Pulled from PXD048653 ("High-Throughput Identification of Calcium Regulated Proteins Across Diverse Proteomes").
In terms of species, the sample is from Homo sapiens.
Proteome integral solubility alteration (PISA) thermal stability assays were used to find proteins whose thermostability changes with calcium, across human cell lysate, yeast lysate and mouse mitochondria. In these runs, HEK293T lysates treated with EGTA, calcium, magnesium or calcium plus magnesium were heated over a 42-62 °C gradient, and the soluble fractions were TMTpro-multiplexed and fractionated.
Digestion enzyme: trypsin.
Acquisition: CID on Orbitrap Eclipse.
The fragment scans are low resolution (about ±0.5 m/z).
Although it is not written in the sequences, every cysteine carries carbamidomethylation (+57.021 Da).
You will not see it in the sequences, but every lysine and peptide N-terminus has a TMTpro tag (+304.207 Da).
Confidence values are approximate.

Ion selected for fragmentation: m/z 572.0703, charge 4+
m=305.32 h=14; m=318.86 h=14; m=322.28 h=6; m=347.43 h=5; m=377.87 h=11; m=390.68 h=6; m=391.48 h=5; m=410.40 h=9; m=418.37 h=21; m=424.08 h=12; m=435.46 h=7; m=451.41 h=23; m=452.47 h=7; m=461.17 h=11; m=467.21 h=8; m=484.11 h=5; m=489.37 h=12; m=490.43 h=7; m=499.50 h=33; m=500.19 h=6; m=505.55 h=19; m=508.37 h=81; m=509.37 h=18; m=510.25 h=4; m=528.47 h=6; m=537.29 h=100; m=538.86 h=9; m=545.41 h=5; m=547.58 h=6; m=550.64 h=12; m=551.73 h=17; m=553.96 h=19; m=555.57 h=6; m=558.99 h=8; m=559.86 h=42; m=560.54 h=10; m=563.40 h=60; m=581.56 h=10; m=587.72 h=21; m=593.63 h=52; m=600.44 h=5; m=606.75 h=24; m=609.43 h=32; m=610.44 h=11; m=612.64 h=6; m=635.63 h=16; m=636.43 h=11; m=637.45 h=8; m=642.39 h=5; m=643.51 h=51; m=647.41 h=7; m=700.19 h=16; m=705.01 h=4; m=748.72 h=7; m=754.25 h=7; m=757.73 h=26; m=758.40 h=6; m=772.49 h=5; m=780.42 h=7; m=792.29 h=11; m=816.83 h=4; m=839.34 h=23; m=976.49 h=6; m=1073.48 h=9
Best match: AIM[Oxidation]GSGKEDYTGK (prob. 0.98)
Bond coverage: 8 of 12; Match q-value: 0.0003; Protein match: Spermine synthase (SMS, P52788); Position in protein: 180-192; Order not shown by the fragments: A1-I2, M3-S5, G6-K7
Interpreted peaks:
m/z 451.41: y1
m/z 508.37: y2
m/z 609.43: y3
m/z 305.32: y3 2+
m/z 772.49: y4
m/z 489.37: b2
m/z 780.42: b5
m/z 635.63: b7 2+
m/z 700.19: b8 2+
m/z 757.73: b9 2+
m/z 839.34: b10 2+
m/z 410.40: b6-H2O 2+
m/z 452.47: y1 M+1
m/z 509.37: y2 M+1
m/z 610.44: y3 M+1